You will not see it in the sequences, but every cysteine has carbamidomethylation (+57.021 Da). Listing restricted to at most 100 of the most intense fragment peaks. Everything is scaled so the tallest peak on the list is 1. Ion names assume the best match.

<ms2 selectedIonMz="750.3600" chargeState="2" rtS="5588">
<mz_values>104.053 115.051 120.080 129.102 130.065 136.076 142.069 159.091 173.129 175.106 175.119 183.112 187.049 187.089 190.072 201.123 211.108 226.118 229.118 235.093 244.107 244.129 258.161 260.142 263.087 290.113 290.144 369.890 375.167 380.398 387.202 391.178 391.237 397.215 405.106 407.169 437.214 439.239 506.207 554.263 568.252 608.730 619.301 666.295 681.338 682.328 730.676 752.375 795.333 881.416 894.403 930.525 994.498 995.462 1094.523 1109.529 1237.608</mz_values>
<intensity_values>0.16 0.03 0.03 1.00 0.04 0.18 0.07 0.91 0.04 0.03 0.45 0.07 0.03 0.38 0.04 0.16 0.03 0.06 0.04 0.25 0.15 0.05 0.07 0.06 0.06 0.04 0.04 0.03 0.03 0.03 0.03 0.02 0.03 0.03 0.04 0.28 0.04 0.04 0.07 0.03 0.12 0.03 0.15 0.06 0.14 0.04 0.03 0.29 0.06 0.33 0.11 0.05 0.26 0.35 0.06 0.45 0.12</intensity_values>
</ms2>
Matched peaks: 175.12 y1 +R; 290.14 y2 +D; 437.21 y3 +F; 568.25 y4 +M; 681.34 y5 +L; 752.38 y6 +A; 881.42 y7 +E; 994.50 y8 +L; 1109.53 y9 +D; 1237.61 y10 +K; 263.09 b2 +MM; 391.18 b3 +K; 506.21 b4 +D; 619.30 b5 +L; 235.09 a2; 375.17 internal-MKD; 104.05 imm(M); 120.08 imm(F)
Peptide: MMKDLEALMFDR
Confidence: 99%
PTMs: none; Molecular formula: C64H106N16O19S3; Error: +4.8 ppm; Protein: Phosphoglucomutase-1 (PGM1, P36871); Location: 441-452; Taxon: Homo sapiens; Precursor neutral mass: 1498.705 Da; Residues whose order the peaks leave open: none

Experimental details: organism=Homo sapiens. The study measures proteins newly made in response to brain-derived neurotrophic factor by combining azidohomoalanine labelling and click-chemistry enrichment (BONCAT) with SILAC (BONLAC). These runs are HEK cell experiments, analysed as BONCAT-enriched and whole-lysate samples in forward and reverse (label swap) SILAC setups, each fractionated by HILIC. Conditions of this sample: material: cultured cells; fraction: HILIC fraction 10. Peptides were produced with trypsin as the protease. Fragmentation | HCD.